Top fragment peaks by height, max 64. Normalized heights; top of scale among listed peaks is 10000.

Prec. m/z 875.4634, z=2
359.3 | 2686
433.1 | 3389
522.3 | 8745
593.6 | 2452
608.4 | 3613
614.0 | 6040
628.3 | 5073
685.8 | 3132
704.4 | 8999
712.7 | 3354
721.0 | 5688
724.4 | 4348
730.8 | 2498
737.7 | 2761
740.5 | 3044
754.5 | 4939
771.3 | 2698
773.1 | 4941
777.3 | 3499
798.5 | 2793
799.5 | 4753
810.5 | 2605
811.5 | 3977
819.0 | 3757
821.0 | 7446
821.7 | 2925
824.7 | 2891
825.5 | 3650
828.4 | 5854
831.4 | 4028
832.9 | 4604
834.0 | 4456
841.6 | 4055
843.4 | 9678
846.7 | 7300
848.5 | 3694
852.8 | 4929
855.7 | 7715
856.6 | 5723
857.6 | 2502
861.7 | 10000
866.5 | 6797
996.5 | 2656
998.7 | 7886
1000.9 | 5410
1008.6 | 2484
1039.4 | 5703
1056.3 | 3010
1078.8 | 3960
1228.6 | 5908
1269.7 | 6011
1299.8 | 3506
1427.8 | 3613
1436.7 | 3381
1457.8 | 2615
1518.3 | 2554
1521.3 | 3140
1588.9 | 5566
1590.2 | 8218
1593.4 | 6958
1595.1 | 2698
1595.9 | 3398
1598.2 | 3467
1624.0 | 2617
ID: [TMTpro]-SESETSTMAAK[TMTpro]
Chance of being right: 90%
Mods: a TMTpro tag on the N-terminus and a TMTpro tag on K11
Chemical formula: C60[13C]14H126N14[15N]4O27S
Error: +0.6 ppm
Cleavages seen: 6 of 10
Species: Homo sapiens
Observed mass: 1748.912 Da
Residues whose order the peaks leave open: S1-S3, T5-S6, A10-K11
What each peak is: 522.3: y2, 866.5: precursor-H2O++, 1228.6: b9, 724.4: y4, 825.5: y5, 608.4: b3, 737.7: b4, 996.5: y7-NH3, 810.5: a5, 1008.6: b7-H2O, 593.6: y3

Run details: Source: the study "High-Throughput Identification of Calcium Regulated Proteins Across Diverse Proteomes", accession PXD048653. The sample was obtained from Homo sapiens. Proteome integral solubility alteration (PISA) thermal stability assays were used to find proteins whose thermostability changes with calcium, across human cell lysate, yeast lysate and mouse mitochondria. In these runs, HEK293T lysates treated with EGTA, calcium, magnesium or calcium plus magnesium were heated over a 42-62 °C gradient, and the soluble fractions were TMTpro-multiplexed and fractionated. Enzyme used for proteolysis: trypsin. Fragmentation: CID; instrument: Orbitrap Eclipse. Low-resolution MS/MS; allow 0.5 m/z on fragment masses.